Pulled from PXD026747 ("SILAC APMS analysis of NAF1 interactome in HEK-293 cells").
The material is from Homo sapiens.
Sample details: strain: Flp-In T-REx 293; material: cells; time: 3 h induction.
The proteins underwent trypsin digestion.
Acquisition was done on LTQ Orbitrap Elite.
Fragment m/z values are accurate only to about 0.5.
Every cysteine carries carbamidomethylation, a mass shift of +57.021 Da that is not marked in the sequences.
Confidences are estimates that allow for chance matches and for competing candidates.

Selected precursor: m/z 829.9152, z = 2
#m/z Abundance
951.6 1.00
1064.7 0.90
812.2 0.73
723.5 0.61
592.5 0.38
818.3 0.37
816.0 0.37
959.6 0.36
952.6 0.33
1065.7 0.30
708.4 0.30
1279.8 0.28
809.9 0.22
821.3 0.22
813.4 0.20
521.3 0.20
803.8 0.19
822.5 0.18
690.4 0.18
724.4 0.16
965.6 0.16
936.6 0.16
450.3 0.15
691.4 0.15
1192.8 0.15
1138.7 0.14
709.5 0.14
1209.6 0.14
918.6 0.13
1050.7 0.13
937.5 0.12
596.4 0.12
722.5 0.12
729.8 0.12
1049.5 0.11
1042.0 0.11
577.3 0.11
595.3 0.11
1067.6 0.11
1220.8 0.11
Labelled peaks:
ion	m/z
y5+	521.3
y6+ +A	592.5
y7+ +M	723.5
y8+ +V	822.5
y9+ +E	951.6
y10+ +I	1064.7
y11+ +Q	1192.8
y12+ +S	1279.8
b5+	595.3
b6+ +I	708.4
b8+ +EV	936.6
b9+ +M	1067.6
b10+ +A	1138.7
b11+ +A	1209.6
b5-H2O+	577.3
b6-H2O+	690.4
b8-H2O+	918.6
b9-H2O+	1049.5
y4+ or b4-NH3+	450.3
precursor-H2O++	821.3
b6+ iso1	709.5
y7+ iso1	724.4
y9+ iso1	952.6
y10+ iso1	1065.7
Assignment: SYESQIEVMAAEVAK[Label:2H(4)]
Match confidence: 99%
Alternatives: none
Molecular formula: C71H111[2H]4N17O26S
Error: -0.8 ppm
Bonds covered: 9 of 14
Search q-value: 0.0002
Species: Homo sapiens
Neutral mass: 1657.816 Da